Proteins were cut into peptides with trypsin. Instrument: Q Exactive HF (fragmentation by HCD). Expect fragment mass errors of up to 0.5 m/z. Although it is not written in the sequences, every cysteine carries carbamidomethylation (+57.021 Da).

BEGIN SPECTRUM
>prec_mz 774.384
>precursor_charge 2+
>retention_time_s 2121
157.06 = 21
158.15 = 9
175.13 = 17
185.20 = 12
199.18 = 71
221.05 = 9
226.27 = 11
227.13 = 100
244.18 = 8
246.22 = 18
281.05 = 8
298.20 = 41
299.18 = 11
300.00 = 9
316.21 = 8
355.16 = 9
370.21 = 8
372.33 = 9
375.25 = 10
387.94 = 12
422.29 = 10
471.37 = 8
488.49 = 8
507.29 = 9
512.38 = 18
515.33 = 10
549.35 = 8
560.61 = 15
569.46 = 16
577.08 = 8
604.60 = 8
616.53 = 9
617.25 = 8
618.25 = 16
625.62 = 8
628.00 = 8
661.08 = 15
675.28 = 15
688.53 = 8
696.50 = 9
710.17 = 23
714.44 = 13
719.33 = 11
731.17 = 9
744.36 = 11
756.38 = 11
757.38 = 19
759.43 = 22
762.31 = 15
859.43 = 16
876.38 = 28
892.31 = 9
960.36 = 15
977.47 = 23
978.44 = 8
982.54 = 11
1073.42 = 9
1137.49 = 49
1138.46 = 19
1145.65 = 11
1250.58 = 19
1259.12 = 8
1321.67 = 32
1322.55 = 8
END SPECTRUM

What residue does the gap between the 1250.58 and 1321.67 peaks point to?
Observed 71.09, residue mass 71.04, matched to alanine (A).

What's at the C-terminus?
Arginine, written R.

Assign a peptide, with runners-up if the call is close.
ILAICTNSYHEAR
Reliability: secure, 99%
Alternatives: none in contention

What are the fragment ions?
y1-H2O 157.06
y1 175.13
a2 199.18
b2 227.13
y2 246.22
b3 298.20
y3 375.25
y4 512.38
y9^2+ 569.46
y5 675.28
y6-H2O 744.36
y6 762.31
y7 876.38
y8 977.47
y8 isotope 978.44
y9 1137.49
y9 isotope 1138.46
y10 1250.58
y11 1321.67
y11 isotope 1322.55

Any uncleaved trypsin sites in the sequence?
No.